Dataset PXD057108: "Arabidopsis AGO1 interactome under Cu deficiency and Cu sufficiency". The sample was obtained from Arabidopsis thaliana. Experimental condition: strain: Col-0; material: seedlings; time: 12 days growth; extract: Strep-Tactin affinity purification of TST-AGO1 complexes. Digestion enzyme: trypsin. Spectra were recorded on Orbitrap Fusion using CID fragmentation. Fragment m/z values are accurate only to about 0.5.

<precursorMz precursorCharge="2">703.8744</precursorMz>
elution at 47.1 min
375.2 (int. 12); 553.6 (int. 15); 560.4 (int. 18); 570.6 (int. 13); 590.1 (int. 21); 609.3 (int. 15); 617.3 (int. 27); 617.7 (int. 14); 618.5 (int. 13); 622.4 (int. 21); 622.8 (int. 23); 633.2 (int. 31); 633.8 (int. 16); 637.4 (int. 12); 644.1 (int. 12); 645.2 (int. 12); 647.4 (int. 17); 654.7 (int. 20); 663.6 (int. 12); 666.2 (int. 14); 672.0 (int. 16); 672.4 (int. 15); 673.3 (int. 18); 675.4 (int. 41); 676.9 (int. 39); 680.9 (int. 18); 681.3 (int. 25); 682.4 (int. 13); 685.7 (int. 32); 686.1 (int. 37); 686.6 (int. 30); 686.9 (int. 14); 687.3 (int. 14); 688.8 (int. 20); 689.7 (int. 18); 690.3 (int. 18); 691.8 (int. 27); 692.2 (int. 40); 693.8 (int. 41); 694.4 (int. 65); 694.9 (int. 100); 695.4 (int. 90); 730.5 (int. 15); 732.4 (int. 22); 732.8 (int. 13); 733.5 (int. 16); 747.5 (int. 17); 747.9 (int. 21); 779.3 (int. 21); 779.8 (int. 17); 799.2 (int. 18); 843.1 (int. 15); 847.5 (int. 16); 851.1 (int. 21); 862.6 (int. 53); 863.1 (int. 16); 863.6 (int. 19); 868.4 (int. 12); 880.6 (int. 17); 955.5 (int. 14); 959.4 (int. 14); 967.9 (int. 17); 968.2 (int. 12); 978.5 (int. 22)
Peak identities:
mz,ion
732.4,y6
847.5,y7
978.5,y8
560.4,b5
675.4,b6
694.9,parent-H2O++
Matches:
1. VSNKMDPFELVK | high
Precursor mass error: +4.8 ppm
Share of listed intensity explained: 15%
Backbone bonds with an ion: 3 of 11
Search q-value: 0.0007
Source protein: Phospho-2-dehydro-3-deoxyheptonate aldolase 1, chloroplastic (DHS1, P29976)
Position in protein: 361-372
Protein's organism: Arabidopsis thaliana
Observed mass: 1405.734 Da
Order taken from the database: V1-K4, P7-K12